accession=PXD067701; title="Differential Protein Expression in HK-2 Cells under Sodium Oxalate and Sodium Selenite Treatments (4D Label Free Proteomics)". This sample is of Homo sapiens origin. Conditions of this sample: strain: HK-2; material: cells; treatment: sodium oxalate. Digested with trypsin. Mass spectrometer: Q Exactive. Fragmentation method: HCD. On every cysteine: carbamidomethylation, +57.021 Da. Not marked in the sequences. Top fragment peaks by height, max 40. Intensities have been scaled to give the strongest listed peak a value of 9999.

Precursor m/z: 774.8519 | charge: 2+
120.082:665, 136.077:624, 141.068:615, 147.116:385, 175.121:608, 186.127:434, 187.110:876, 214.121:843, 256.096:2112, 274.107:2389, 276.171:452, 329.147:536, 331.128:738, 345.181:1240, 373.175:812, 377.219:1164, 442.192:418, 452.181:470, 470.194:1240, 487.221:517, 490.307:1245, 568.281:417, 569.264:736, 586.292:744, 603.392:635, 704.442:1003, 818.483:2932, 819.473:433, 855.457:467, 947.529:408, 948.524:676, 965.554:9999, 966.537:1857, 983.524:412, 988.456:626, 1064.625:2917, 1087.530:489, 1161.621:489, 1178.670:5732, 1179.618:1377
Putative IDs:
1. DTNMVDFAMDVYK | toss-up, 50%
Neutral mass: 1547.689 Da
Peak identities: 147.116 y1, 988.456 y8, 1087.530 y9, 331.128 b3, 120.082 imm F, 136.077 imm Y